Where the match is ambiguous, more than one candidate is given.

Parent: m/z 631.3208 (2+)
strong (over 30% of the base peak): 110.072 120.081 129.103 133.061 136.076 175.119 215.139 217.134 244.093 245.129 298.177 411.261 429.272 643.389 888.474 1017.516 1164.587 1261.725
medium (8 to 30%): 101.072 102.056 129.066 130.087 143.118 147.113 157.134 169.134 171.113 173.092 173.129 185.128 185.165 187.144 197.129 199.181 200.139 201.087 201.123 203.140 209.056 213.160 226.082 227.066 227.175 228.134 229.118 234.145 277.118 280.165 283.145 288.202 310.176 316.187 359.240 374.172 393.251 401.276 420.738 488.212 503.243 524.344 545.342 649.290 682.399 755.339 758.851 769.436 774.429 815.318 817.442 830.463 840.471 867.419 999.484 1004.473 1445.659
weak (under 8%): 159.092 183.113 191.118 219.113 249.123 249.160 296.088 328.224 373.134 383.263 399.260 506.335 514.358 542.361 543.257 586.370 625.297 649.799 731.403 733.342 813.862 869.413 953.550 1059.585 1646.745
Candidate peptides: {"PFENMGAQLVR": "99%"}
Modified residues: none
Molecular formula: C55H88N16O16S
Matched intensity: 29%
Bond coverage: 7 of 10
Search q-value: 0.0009
Species: Trypanosoma brucei
Termini: one end was not made by the enzyme
Peak identities: immonium Q (101.072); immonium E (102.056); immonium F (120.081); y1 (175.119); a2 (217.134); b2 (245.129); b3 (374.172); b4 (488.212); y5 (586.370); y6 (643.389); y7 (774.429); y8 (888.474); y9 (1017.516); y10 (1164.587)

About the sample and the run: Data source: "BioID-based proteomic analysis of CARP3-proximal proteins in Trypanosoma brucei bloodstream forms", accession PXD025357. organism=Trypanosoma brucei. Experimental condition: material: cells; time: bloodstream form. The protease used was trypsin. Mass spectrometer used: Q Exactive. These are deconvoluted peaks, so an ion of higher charge, the precursor included, can appear at its 1+ m/z.